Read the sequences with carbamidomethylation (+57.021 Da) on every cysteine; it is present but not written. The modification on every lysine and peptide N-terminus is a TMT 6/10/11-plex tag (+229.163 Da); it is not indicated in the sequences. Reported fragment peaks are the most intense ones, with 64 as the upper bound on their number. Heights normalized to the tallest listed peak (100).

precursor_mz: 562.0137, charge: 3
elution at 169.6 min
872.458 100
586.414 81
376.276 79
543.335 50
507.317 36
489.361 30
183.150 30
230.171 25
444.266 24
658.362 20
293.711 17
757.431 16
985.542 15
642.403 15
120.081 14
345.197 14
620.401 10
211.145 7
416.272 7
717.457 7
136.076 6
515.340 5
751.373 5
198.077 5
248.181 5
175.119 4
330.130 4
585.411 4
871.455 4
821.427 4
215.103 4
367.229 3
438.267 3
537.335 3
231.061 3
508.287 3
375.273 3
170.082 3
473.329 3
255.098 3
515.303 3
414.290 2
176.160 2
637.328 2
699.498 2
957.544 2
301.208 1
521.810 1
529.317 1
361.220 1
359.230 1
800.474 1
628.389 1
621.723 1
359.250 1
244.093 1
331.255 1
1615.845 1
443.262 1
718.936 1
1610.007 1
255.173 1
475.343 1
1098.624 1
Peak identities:
ion	m/z
y1	376.276
y2	489.361
y3	586.414
y3++	293.711
y4	699.498
b1	345.197
b2	444.266
b3	543.335
b4	642.403
b5	757.431
b6	872.458
b7	985.542
b8	1098.624
y1-NH3	359.250
a2	416.272
a3	515.340
a7	957.544
int LP-CO	183.150
int LP	211.145
int VD	215.103
int DD	231.061
int VDD	330.130
whole tag	230.171
Top hit: DVVVDDLLPIK 99%
Modified residues: only the fixed ones
Elemental formula: C72[13C]8H136N14[15N]2O22
Monoisotopic mass: 1683.0224 Da
Precursor error: -1.9 ppm
Matched intensity: 75%
Bond coverage: 10 of 10
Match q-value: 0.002
Species: Homo sapiens
Neutral mass: 1683.019 Da
Termini: one end was not made by the enzyme
Order taken from the database: none

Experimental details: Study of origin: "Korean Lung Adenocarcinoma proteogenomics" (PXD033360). Organism(s): Homo sapiens. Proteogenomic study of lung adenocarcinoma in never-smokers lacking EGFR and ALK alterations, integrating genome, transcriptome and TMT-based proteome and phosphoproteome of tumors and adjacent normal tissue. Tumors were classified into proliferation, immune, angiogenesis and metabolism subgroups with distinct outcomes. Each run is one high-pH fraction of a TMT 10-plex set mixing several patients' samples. Sample conditions: material: lung tissue; clinical group: never-smoker lung adenocarcinoma without EGFR or ALK alteration; extract: tryptic peptides, high-pH reversed-phase fraction, global proteome; fraction: 15. Digestion of the proteins employed trypsin. Fragmentation: HCD; instrument: Q Exactive.